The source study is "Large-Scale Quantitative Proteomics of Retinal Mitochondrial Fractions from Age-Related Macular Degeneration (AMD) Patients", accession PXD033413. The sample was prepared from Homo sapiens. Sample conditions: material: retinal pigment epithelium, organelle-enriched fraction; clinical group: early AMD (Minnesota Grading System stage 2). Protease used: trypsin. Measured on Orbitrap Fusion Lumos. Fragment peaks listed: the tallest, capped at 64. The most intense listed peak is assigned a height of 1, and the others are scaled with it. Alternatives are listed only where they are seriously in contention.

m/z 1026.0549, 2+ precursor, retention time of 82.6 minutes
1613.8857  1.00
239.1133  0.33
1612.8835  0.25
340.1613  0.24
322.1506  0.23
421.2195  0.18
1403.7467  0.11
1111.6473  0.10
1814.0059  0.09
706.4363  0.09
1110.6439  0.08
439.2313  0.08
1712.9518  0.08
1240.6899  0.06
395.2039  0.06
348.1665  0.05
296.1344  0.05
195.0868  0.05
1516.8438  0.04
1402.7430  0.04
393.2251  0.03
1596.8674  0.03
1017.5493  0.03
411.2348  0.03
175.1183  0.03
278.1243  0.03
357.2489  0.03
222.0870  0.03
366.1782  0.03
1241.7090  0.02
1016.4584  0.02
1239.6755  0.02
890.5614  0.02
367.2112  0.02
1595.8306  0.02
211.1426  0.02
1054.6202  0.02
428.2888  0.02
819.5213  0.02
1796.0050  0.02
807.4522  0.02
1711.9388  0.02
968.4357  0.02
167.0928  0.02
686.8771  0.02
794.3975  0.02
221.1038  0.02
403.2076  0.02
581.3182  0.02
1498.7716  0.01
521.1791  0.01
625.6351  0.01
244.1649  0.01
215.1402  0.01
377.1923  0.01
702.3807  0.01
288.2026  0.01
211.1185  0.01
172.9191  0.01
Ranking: {"THTVPIYEGYALPHAILR": "near certain, 99%"}
Modified residues: none; Monoisotopic mass: 2050.1000 Da; Mass error: -2.3 ppm; Bonds covered: 11 of 17; Specificity: one end was not made by the enzyme
Fragment annotation: 175.1183 is y1 +R, 288.2026 is y2 +L, 706.4363 is y6, 819.5213 is y7 +L, 890.5614 is y8 +A, 1110.6439 is y10 +GY, 1239.6755 is y11 +E, 1402.7430 is y12 +Y, 1612.8835 is y14 +PI, 1711.9388 is y15 +V, 239.1133 is b2 +TH, 340.1613 is b3 +T, 439.2313 is b4 +V, 221.1038 is b2-H2O, 322.1506 is b3-H2O, 421.2195 is b4-H2O, 211.1185 is a2, 411.2348 is a4, 1017.5493 is p-NH3^2, 211.1426 is PI internal, 1111.6473 is y10+i